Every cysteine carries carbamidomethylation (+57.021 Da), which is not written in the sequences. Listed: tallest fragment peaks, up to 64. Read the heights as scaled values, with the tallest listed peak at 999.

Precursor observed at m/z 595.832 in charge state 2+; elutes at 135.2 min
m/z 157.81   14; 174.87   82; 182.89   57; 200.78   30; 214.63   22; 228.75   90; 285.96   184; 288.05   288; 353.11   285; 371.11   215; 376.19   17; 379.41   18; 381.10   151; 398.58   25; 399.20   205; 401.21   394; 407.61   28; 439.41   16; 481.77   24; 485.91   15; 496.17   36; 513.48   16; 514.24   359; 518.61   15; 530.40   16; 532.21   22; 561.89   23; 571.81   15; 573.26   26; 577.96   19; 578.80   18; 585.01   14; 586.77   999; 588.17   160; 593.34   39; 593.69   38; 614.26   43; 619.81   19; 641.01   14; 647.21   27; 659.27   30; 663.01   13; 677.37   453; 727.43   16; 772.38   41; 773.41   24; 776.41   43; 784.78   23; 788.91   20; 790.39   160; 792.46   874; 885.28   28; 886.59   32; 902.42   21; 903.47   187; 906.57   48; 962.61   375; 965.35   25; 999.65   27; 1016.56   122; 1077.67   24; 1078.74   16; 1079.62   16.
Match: IDGIDYLILR
Chance of being right: 99%
Monoisotopic mass: 1189.6707 Da
Intensity explained: 78%
Bonds covered: 8 of 9
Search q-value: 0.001
Precursor neutral mass: 1189.649 Da
Order not shown by the fragments: Y6-L7
Peak annotations: 174.87 = y1, 288.05 = y2, 401.21 = y3, 677.37 = y5, 792.46 = y6, 962.61 = y8, 481.77 = y8(2+), 1077.67 = y9, 285.96 = b3, 399.20 = b4, 790.39 = b7, 903.47 = b8, 1016.56 = b9, 381.10 = b4-18, 496.17 = b5-18, 659.27 = b6-18, 772.38 = b7-18, 371.11 = a4, 514.24 = b5 or y4, 586.77 = p-18(2+), 773.41 = b7-18 13C, 1078.74 = y9 13C

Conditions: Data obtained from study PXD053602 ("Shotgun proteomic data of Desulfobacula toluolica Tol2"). Sample from Desulfobacula toluolica Tol2. The study compares proteomes of the sulfate-reducing bacterium Desulfobacula toluolica Tol2 grown on different organic substrates, as part of a comparative proteogenomic analysis of six Desulfobacteraceae members. Soluble proteins were analysed by gel-free shotgun proteomics for each substrate condition. Sample details: strain: Tol2; material: cells. Digestion enzyme: trypsin. The experiment used Bruker Daltonics amaZon series as its mass spectrometer. Fragment tolerance: 0.5 m/z.